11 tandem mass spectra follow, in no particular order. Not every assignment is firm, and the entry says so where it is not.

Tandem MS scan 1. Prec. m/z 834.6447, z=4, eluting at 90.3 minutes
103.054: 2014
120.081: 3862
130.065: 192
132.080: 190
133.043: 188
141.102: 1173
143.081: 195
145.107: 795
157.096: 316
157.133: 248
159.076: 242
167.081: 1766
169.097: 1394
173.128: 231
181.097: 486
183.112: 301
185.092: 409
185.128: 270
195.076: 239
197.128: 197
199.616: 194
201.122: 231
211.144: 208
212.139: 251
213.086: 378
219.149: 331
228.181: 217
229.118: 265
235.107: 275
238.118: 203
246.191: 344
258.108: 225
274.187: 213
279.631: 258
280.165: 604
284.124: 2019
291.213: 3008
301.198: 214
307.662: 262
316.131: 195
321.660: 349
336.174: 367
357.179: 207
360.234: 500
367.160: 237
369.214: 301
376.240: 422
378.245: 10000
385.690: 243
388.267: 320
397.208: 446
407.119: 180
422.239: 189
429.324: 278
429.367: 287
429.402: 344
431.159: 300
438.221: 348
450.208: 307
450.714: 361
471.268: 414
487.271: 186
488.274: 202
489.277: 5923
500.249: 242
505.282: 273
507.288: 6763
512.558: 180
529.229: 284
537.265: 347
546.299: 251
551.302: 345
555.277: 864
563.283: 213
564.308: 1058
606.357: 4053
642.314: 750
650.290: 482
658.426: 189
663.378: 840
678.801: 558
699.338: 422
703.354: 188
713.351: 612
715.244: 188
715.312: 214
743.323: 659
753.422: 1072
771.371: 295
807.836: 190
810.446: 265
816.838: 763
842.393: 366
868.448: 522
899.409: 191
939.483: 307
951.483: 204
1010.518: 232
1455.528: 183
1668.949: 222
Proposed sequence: (itraq4)-SHC(cam)IAE(cam)VENDEM(ox)PADLPSLAADFVESK(itraq4)
Probability correct: 0.50
Other contenders: (itraq4)-SHC(cam)IAEVE(cam)NDEM(ox)PADLPSLAADFVESK(itraq4) 0.10; (itraq4)-SHC(cam)IAEVENDE(cam)M(ox)PADLPSLAADFVESK(itraq4) 0.10
Marked peaks (top candidate):
- y1, 291.213
- y2, 378.245
- y3, 507.288
- y4, 606.357
- y5, 753.422
- y6, 868.448
- y7, 939.483
- y8, 1010.518
- b3, 529.229
- b4, 642.314
- b4++, 321.660
- b5, 713.351
- b5++, 357.179
- b6, 899.409
- b6++, 450.208
- b10++, 678.801
- b11++, 743.323
- b12++, 816.838
- y1-NH3, 274.187
- y2-H2O, 360.234
- y3-H2O, 489.277
- b12-H2O++, 807.836
- int PA-CO, 141.102
- int AA, 143.081
- int PS-CO, 157.096
- int IA-CO, 157.133
- int PS-H2O, 167.081
- int PA, 169.097
- int SL-CO, 173.128
- int SL-H2O, 183.112
- int PS, 185.092
- int IA, 185.128
- int SL, 201.122
- int LP, 211.144
- int VE, 229.118
- int AE(cam), 258.108
- int PAD, 284.124
- int M(ox)PA, 316.131
- int PSLA, 369.214
- int PADL, 397.208
- int M(ox)PAD, 431.159
- int PSLAAD, 555.277
- imm. F, 120.081
- imm. C(cam), 133.043
- intact tag, 145.107

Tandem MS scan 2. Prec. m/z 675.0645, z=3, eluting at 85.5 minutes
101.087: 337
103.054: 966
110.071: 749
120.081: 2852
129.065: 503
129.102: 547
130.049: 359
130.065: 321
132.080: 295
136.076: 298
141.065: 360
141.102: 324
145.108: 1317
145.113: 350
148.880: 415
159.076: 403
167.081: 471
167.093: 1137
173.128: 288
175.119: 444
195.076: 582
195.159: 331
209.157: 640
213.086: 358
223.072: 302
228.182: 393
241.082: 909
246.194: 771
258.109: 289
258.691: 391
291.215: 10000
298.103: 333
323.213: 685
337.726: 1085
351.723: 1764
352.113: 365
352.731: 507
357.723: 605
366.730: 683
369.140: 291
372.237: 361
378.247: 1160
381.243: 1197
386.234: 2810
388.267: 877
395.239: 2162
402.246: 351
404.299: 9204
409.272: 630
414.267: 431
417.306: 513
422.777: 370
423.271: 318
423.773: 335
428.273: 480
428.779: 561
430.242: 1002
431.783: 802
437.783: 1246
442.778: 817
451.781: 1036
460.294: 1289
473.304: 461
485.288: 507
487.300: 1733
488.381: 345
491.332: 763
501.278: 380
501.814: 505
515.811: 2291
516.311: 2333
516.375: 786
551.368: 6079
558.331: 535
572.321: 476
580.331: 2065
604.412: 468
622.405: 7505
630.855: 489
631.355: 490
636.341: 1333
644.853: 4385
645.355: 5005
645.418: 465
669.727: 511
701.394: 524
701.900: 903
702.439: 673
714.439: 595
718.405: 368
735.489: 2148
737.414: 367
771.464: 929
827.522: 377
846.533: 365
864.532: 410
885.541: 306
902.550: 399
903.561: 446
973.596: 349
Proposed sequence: (itraq4)-K(itraq4)VESLQE(cam)EIAFLK(itraq4)
Probability correct: 0.40
Other contenders: (itraq4)-K(itraq4)VE(cam)SLQEEIAFLK(itraq4) 0.35
Marked peaks (top candidate):
- y1, 291.215
- y2, 404.299
- y3, 551.368
- y4, 622.405
- y5, 735.489
- y6, 864.532
- b1, 417.306
- b1++, 209.157
- b2, 516.375
- b2++, 258.691
- b3, 645.418
- b3++, 323.213
- b4++, 366.730
- b5++, 423.271
- b6, 973.596
- b6++, 487.300
- b7++, 580.331
- b8++, 644.853
- b9++, 701.394
- b4-H2O, 714.439
- b4-H2O++, 357.723
- b5-H2O, 827.522
- b5-H2O++, 414.267
- b8-NH3++, 636.341
- a2, 488.381
- imm. F, 120.081
- intact tag, 145.108
- b5++ iso1, 423.773
- b8++ iso1, 645.355

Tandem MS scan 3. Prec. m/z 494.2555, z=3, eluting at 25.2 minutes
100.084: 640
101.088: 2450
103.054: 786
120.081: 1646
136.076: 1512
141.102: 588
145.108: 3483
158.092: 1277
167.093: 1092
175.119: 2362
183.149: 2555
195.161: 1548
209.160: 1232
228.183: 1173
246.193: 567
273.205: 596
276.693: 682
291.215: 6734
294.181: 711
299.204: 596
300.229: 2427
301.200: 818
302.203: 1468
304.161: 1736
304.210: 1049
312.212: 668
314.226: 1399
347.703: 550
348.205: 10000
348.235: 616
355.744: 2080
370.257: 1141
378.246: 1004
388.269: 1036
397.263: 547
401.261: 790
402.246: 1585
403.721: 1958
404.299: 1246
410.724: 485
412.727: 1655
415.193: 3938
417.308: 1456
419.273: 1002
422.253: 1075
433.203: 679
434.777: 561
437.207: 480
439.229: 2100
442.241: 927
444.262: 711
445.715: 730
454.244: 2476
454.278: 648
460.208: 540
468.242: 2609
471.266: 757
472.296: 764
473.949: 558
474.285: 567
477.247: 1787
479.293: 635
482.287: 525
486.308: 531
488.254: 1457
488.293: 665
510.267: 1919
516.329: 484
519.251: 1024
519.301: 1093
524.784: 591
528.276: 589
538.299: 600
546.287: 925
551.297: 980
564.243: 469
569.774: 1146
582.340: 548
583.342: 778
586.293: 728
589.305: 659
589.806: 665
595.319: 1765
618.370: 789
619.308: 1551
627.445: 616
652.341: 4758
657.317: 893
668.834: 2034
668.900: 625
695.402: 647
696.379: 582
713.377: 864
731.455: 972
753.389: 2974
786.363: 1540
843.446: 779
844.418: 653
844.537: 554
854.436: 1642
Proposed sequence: (itraq4)-K(itraq4)YDEE(-h2o)LEER
Probability correct: 0.65
Other contenders: (itraq4)-K(itraq4)YDE(-h2o)ELEER 0.20
Marked peaks (top candidate):
- y1, 175.119
- y2, 304.161
- y3, 433.203
- y4, 546.287
- y5, 657.317
- y6, 786.363
- b1, 417.308
- b1++, 209.160
- b3, 695.402
- b3++, 348.205
- b4++, 412.727
- b5++, 468.242
- b6++, 524.784
- b7++, 589.305
- y1-NH3, 158.092
- y3-H2O, 415.193
- y4-H2O, 528.276
- b4-H2O++, 403.721
- parent-H2O+++, 488.254
- imm. Y, 136.076
- b7++ iso1, 589.806

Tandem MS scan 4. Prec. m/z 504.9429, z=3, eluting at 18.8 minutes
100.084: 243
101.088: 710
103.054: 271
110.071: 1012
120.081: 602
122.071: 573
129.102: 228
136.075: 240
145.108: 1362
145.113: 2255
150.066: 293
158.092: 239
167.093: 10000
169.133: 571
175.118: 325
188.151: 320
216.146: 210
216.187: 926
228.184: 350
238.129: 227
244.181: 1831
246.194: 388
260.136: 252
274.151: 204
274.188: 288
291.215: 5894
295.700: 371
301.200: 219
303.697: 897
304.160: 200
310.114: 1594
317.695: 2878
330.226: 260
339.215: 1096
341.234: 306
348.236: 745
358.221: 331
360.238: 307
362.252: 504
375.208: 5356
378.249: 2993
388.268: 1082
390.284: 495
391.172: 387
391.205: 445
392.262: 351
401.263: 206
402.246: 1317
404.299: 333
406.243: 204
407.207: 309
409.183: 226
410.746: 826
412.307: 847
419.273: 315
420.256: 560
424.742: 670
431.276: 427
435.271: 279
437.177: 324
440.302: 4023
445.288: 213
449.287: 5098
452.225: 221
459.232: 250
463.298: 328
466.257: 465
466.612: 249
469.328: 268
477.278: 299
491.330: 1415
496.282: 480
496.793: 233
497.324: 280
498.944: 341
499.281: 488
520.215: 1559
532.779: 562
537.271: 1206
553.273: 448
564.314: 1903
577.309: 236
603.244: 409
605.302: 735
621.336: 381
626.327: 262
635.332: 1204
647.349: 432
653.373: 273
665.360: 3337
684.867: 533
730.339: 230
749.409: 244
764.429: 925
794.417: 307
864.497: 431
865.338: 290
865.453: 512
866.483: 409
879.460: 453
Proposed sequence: (itraq4)-VPVH(cam)DVTDASK(itraq4)
Probability correct: 0.90
Other contenders: none in contention
Marked peaks:
- y1, 291.215
- y2, 378.249
- y3, 449.287
- y4, 564.314
- y5, 665.360
- y6, 764.429
- y7, 879.460
- y8++, 537.271
- y10++, 635.332
- b1, 244.181
- b2, 341.234
- b3, 440.302
- b4++, 317.695
- b5, 749.409
- b5++, 375.208
- b6++, 424.742
- b8++, 532.779
- y1-NH3, 274.188
- y2-H2O, 360.238
- y3-H2O, 431.276
- y5-H2O, 647.349
- y10-H2O++, 626.327
- b7-H2O++, 466.257
- a1, 216.187
- a3, 412.307
- parent-H2O+++, 498.944
- int H(cam)D, 310.114
- int VH(cam)D, 409.183
- imm. H, 110.071
- parent-H2O+++ iso1, 499.281

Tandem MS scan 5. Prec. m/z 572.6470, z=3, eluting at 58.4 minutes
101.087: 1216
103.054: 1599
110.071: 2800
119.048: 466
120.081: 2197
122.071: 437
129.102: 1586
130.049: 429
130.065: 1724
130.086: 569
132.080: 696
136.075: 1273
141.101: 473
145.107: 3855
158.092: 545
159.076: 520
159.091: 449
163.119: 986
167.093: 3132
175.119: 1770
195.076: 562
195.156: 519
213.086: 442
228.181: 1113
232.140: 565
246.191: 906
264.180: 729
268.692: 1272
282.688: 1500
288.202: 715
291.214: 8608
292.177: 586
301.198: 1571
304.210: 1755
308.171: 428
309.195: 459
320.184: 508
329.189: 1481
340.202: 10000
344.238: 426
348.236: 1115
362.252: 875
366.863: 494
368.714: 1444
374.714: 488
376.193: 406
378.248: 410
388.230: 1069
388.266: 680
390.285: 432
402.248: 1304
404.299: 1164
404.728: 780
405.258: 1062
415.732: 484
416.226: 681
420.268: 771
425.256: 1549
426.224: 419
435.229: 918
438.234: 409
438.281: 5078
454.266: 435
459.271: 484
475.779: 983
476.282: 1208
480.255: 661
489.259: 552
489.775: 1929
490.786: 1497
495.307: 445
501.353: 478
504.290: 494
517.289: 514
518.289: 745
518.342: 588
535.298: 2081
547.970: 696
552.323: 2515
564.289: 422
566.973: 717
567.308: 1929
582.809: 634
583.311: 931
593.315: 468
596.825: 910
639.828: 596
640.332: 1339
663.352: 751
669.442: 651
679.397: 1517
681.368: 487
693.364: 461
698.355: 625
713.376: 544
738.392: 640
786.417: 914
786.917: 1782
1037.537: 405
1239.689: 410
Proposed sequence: (itraq4)-FK(itraq4)DLGE(cam)ENFK(itraq4)
Probability correct: 0.60
Other contenders: (itraq4)-FK(itraq4)DLGEE(cam)NFK(itraq4) 0.15
Marked peaks (top candidate):
- y1, 291.214
- y2, 438.281
- y3, 552.323
- y4, 681.368
- y7, 1037.537
- b1, 292.177
- b2++, 282.688
- b3, 679.397
- b3++, 340.202
- b5++, 425.256
- b6++, 518.289
- b7++, 582.809
- b8++, 639.828
- y3-NH3, 535.298
- y4-H2O, 663.352
- b4-NH3++, 388.230
- a1, 264.180
- parent-NH3+++, 566.973
- imm. F, 120.081
- intact tag, 145.107

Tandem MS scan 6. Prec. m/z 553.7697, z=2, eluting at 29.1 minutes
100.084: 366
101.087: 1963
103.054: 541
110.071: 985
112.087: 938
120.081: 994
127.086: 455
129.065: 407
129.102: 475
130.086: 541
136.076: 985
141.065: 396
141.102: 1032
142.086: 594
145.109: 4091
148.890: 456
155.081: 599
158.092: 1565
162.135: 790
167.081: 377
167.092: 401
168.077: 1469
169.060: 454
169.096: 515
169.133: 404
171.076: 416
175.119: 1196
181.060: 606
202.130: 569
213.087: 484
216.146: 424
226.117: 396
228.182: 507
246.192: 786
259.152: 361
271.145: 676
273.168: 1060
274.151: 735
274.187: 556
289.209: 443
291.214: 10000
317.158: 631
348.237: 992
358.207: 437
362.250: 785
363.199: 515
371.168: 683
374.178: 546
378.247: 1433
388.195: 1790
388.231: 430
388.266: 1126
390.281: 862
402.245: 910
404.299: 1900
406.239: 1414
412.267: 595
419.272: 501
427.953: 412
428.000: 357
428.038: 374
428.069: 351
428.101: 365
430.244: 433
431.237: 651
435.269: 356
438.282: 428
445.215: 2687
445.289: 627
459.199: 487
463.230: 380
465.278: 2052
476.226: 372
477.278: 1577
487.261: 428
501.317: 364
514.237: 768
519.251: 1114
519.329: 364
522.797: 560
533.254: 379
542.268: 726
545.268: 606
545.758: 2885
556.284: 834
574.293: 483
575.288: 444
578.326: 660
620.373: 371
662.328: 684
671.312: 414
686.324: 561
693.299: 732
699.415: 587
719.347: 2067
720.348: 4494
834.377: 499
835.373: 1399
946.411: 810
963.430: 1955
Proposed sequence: (itraq4)-QDGSVD(-h2o)FGR
Probability correct: 0.85
Other contenders: none in contention
Marked peaks:
- y1, 175.119
- y4, 476.226
- y5, 575.288
- y6, 662.328
- y7, 719.347
- y8, 834.377
- b1, 273.168
- b2, 388.195
- b3, 445.215
- y1-NH3, 158.092
- y4-NH3, 459.199
- b2-NH3, 371.168
- b4-H2O, 514.237
- imm. R-NH3, 112.087
- imm. F, 120.081
- intact tag, 145.109

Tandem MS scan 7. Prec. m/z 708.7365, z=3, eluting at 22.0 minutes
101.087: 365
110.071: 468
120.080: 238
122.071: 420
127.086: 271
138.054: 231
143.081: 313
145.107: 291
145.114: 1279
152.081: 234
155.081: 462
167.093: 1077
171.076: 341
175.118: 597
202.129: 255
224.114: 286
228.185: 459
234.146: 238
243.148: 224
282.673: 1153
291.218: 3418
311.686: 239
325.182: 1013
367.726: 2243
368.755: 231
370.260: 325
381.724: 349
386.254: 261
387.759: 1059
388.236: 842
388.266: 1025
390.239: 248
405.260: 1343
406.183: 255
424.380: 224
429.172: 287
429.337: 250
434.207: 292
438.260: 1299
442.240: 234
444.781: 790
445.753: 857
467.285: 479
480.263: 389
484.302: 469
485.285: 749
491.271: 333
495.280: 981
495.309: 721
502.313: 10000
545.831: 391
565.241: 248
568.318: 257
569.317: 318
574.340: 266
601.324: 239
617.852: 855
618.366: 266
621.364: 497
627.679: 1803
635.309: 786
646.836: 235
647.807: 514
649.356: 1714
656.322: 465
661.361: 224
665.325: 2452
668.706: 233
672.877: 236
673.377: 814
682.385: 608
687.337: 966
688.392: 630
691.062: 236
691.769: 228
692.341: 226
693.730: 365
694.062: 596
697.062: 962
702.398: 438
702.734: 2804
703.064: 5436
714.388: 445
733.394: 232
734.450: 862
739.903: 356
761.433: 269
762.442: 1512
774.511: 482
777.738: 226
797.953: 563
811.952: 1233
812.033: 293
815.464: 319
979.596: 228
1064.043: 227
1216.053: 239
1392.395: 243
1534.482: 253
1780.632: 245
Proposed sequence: (itraq4)-VH(cam)GPGIQSGTTNK(itraq4)PNK(itraq4)
Probability correct: 0.75
Other contenders: none in contention
Marked peaks:
- y1, 291.218
- y2, 405.260
- y3, 502.313
- y4, 774.511
- y4++, 387.759
- y5++, 444.781
- y6++, 495.309
- y7++, 545.831
- y8++, 574.340
- y9++, 617.852
- y13++, 815.464
- y15+++, 627.679
- b2, 438.260
- b3, 495.280
- b5, 649.356
- b5++, 325.182
- b6, 762.442
- b6++, 381.724
- b7++, 445.753
- b13++, 811.952
- y2-NH3, 388.236
- y3-H2O, 484.302
- y3-NH3, 485.285
- y3-NH3++, 243.148
- y10-H2O++, 672.877
- y10-NH3++, 673.377
- b8-H2O++, 480.263
- a3, 467.285
- a5, 621.364
- a6, 734.450
- parent-H2O+++, 702.734
- parent-NH3+++, 703.064
- int GP-CO, 127.086
- int GP, 155.081
- int K(itraq4)P, 370.260
- int H(cam)GPG, 406.183
- imm. H, 110.071

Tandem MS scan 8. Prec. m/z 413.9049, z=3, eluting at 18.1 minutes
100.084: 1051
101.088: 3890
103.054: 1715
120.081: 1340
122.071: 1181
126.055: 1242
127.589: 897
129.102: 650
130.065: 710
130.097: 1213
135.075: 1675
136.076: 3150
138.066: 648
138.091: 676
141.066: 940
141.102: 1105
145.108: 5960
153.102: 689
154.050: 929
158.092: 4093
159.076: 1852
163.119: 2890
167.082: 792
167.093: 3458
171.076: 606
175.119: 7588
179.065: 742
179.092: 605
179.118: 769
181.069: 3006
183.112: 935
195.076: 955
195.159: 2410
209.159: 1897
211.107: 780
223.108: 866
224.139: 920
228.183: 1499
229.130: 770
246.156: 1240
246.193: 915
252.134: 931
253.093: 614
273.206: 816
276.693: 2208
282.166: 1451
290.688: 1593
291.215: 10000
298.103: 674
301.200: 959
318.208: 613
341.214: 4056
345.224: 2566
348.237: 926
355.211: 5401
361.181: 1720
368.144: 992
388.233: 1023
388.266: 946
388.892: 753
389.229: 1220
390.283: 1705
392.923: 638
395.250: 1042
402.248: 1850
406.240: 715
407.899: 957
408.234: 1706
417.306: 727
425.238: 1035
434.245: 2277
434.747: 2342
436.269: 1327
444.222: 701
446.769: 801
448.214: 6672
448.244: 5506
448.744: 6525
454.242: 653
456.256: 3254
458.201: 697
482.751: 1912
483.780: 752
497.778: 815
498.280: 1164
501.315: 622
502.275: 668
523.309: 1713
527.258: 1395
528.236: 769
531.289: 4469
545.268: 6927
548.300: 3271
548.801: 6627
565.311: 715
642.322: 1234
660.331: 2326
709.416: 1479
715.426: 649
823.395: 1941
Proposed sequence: (itraq4)-K(itraq4)YEE(cam)VAR
Probability correct: 0.90
Other contenders: none in contention
Marked peaks:
- y1, 175.119
- y2, 246.156
- y3, 345.224
- y4, 531.289
- y5, 660.331
- y6, 823.395
- b1, 417.306
- b1++, 209.159
- b2++, 290.688
- b3, 709.416
- b3++, 355.211
- b4++, 448.244
- b5++, 497.778
- y1-NH3, 158.092
- y2-NH3, 229.130
- y5-H2O, 642.322
- parent-H2O+++, 407.899
- imm. Y, 136.076
- intact tag, 145.108

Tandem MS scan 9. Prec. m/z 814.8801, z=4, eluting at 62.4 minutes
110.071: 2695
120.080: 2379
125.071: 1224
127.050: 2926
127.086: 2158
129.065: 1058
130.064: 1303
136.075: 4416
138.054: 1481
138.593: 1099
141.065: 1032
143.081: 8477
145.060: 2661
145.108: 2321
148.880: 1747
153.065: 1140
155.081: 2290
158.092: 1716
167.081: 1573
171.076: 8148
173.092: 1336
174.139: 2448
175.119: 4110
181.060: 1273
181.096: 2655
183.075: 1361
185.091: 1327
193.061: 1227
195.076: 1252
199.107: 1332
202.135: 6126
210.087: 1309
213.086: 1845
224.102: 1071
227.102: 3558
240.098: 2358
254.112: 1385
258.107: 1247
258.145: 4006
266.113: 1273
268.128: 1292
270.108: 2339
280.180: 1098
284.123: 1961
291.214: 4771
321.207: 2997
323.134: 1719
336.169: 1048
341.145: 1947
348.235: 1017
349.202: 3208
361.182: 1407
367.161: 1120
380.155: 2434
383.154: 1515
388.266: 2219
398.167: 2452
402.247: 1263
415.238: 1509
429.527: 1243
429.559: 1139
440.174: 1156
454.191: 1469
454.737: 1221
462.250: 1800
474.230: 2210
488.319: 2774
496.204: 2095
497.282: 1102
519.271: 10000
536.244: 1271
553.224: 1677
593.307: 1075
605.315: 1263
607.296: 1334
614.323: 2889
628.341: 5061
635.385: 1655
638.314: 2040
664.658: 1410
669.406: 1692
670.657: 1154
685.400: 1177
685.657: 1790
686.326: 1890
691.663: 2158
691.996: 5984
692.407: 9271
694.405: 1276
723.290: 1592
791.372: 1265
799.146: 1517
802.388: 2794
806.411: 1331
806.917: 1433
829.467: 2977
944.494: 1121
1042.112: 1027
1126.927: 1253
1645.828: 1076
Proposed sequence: (itraq4)-GFP(ox)GP(ox)P(ox)GPDGLP(ox)GSM(ox)GP(ox)P(ox)GTPSVDHGFLVTR
Probability correct: 0.30
Other contenders: none in contention
Marked peaks:
- y1, 175.119
- y4, 488.319
- y5, 635.385
- y6, 692.407
- y7, 829.467
- y7++, 415.238
- y8, 944.494
- y11++, 614.323
- y15++, 806.411
- y20+++, 691.663
- b1, 202.135
- b2, 349.202
- b3, 462.250
- b4, 519.271
- b7, 802.388
- y1-NH3, 158.092
- y11-H2O++, 605.315
- a1, 174.139
- a2, 321.207
- int P(ox)GS-H2O, 240.098
- int P(ox)GS, 258.107
- int P(ox)GP, 268.128
- int GPD, 270.108
- int P(ox)GP(ox), 284.123
- int GP(ox)P(ox)G, 341.145
- int P(ox)GPD, 383.154
- int P(ox)GPDG, 440.174
- int P(ox)GP(ox)P(ox)G, 454.191
- int P(ox)P(ox)GPD, 496.204
- int PSVDH, 536.244
- int P(ox)P(ox)GPDG, 553.224
- imm. H, 110.071
- imm. F, 120.080
- intact tag, 145.108
- y15++ iso1, 806.917

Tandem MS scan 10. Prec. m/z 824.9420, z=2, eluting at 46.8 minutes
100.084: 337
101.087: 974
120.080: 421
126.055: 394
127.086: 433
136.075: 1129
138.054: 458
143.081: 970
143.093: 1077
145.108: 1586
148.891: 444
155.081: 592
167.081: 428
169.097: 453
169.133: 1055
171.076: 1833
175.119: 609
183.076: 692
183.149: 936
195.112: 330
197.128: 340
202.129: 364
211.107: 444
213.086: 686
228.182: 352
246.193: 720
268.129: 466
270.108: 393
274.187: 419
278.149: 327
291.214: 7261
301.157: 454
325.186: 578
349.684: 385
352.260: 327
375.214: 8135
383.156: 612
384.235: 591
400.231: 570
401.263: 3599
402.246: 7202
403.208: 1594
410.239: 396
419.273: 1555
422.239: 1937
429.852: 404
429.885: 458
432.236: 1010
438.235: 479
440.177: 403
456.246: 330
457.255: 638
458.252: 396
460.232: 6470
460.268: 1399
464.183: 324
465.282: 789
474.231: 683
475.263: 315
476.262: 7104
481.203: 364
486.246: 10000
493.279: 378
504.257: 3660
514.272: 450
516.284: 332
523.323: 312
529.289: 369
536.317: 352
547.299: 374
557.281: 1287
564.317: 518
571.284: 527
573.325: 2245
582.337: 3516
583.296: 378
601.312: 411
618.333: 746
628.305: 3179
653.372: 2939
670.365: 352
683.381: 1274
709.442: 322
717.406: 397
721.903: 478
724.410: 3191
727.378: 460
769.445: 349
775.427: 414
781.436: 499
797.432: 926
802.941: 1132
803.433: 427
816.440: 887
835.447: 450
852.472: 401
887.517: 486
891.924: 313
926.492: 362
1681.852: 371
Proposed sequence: (itraq4)-E(-h2o)FTPPVQAAYQK(itraq4)
Probability correct: 0.85
Other contenders: none in contention
Marked peaks:
- y1, 291.214
- y2, 419.273
- y3, 582.337
- y4, 653.372
- y5, 724.410
- y6, 852.472
- y9++, 573.325
- b2, 403.208
- b3, 504.257
- b4, 601.312
- b6, 797.432
- y1-NH3, 274.187
- y2-H2O, 401.263
- y2-NH3, 402.246
- y6-NH3, 835.447
- y8-NH3++, 516.284
- b3-H2O, 486.246
- b4-H2O, 583.296
- a2, 375.214
- a3, 476.262
- parent-NH3++, 816.440
- int AA, 143.081
- int PV-CO, 169.133
- int PP, 195.112
- int PV, 197.128
- int PVQ, 325.186
- int PPVQ, 422.239
- int PPVQA, 493.279
- int PPVQAA, 564.317
- imm. F, 120.080
- imm. Y, 136.075
- intact tag, 145.108

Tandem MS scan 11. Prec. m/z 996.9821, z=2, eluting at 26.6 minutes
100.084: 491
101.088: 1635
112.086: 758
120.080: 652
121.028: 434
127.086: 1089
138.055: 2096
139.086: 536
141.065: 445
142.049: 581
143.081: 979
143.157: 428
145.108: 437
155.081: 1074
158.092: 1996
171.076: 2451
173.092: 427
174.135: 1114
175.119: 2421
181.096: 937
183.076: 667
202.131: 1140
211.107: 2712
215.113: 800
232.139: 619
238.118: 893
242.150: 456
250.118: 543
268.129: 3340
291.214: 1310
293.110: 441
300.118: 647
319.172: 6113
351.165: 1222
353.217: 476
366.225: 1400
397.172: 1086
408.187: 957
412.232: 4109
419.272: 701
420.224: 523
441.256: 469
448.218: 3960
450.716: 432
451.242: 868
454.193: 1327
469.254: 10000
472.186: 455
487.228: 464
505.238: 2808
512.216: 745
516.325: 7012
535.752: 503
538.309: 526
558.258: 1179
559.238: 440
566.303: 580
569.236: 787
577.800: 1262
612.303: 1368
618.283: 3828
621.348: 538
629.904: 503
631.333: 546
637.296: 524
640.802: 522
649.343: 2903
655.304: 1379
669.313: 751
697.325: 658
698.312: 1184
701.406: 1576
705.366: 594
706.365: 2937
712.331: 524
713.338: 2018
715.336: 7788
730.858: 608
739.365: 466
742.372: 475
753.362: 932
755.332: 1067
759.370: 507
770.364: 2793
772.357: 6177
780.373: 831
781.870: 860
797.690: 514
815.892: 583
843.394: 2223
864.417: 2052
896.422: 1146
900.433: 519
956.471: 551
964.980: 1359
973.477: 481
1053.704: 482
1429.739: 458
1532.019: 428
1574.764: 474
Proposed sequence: (itraq4)-GPP(ox)GPM(ox)GPP(ox)GLAGPP(ox)GESGR
Probability correct: 0.65
Other contenders: none in contention
Marked peaks:
- y1, 175.119
- y2, 232.139
- y3, 319.172
- y4, 448.218
- y5, 505.238
- y6, 618.283
- y7, 715.336
- y8, 772.357
- y9, 843.394
- y10, 956.471
- y13++, 612.303
- y19++, 896.422
- b1, 202.131
- b3, 412.232
- b4, 469.254
- b5, 566.303
- b6, 713.338
- b7, 770.364
- y1-NH3, 158.092
- y2-NH3, 215.113
- y5-H2O, 487.228
- y7-H2O, 697.325
- y7-NH3, 698.312
- y8-NH3, 755.332
- y19-CH4SO++, 864.417
- b4-H2O, 451.242
- b6-CH4SO, 649.343
- b7-CH4SO, 706.365
- a1, 174.135
- a4, 441.256
- a5, 538.309
- parent-CH4SO++, 964.980
- int GP-CO, 127.086
- int P(ox)G-CO, 143.081
- int GP, 155.081
- int P(ox)G, 171.076
- int PP(ox), 211.107
- int GLA, 242.150
- int PP(ox)G, 268.129
- int P(ox)GE, 300.118
- int PP(ox)GE, 397.172
- int P(ox)GPM(ox)G, 472.186
- int PP(ox)GPM(ox), 512.216
- int PP(ox)GPM(ox)G, 569.236
- imm. R-NH3, 112.086
- intact tag, 145.108

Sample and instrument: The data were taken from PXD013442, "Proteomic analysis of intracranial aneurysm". The sample was obtained from Homo sapiens. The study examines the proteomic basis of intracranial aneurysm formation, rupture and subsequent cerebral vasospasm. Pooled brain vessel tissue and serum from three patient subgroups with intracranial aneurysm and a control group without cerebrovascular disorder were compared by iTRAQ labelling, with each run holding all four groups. The sample: material: brain vessel tissue; groups in itraq mix: control and three intracranial aneurysm subgroups (pooled). Protein cleavage by trypsin. Fragmentation by HCD; spectra measured on LTQ Orbitrap.